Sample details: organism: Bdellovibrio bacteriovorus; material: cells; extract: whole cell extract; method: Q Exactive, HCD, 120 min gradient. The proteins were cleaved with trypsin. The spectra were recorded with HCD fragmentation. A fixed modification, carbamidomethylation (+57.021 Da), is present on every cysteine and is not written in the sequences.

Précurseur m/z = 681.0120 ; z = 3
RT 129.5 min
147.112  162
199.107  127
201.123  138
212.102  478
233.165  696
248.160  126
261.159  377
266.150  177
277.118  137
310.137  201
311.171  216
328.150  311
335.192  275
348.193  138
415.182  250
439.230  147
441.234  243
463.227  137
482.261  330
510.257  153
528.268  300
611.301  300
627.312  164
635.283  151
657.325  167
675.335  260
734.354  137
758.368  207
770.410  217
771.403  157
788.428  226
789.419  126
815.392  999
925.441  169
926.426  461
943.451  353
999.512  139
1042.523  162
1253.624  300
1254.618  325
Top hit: FLSPTELPNVQGFEFSTK (prob. 99%)
Modifications: none
Share of listed intensity explained: 88%
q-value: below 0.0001
Order not shown by the fragments: F1-L2, P4-E6, P8-N9
Assignments: y1 at 147.112, int PT at 199.107, int LS at 201.123, int PN at 212.102, a2 at 233.165, y2 at 248.160, b2 at 261.159, int FE at 277.118, int PTE-H2O at 310.137, int PNV at 311.171, int PTE at 328.150, y3 at 335.192, b3 at 348.193, int SPTE at 415.182, int PNVQ at 439.230, int PTEL at 441.234, y8-H2O 2+ at 463.227, y4 at 482.261, y5 at 611.301, y11 2+ at 627.312, b6-H2O at 657.325, b6 at 675.335, y6 at 758.368, b7-H2O at 770.410, b7 at 788.428, y7 at 815.392, y8-H2O at 925.441, y8-NH3 at 926.426, y8 at 943.451, b9 at 999.512, y9 at 1042.523, y11 at 1253.624, y11 isotope at 1254.618